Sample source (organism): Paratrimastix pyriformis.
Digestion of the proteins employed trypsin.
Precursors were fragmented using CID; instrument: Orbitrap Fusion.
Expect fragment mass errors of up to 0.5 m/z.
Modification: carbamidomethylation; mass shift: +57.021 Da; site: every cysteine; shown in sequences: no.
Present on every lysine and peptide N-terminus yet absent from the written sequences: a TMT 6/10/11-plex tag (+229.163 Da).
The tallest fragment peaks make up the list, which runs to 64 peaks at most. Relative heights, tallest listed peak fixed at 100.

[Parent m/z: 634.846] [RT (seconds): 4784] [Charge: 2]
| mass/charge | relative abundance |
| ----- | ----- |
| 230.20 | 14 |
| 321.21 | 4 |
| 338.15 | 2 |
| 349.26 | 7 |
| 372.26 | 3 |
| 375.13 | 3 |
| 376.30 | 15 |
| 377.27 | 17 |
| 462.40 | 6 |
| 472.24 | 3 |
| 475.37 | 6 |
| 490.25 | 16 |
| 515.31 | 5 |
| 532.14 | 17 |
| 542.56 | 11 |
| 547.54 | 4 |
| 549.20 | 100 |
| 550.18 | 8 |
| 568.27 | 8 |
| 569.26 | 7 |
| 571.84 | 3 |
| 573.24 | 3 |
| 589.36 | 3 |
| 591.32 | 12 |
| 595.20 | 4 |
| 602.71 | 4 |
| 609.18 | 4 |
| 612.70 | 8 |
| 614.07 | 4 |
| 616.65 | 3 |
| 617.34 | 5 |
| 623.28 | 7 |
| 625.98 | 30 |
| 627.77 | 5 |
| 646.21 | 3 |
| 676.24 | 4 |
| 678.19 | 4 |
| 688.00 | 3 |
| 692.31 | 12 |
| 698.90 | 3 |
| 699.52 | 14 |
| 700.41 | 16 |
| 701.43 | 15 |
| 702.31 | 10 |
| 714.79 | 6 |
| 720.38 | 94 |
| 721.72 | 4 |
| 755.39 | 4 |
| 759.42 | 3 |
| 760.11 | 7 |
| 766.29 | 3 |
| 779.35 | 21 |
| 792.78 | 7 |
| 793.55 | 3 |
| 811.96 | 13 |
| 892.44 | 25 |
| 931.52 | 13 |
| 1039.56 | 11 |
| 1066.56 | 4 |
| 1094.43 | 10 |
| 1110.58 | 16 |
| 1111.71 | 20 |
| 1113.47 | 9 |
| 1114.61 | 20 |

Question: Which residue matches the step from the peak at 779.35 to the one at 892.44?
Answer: It works out to 113.09, which fits leucine or isoleucine (L/I) (residue mass 113.08).

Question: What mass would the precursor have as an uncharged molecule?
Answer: Evaluating 2 × (m/z − 1.00728) gives 1267.677 Da.

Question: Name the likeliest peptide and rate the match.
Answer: {"FITEPNYR": "very high"}

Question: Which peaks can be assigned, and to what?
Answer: y2-NH3 = 321.21, y2 = 338.15, a1 = 349.26, b1 = 377.27, a2 = 462.40, b2-H2O = 472.24, b2 = 490.25, y4-NH3 = 532.14, y4 = 549.20, y4 13C = 550.18, b3-H2O = 573.24, b3 = 591.32, precursor-H2O²⁺ = 625.98, b4 = 720.38, y6 = 779.35, y7 = 892.44, b6 = 931.52, a7 = 1066.56, b7 = 1094.43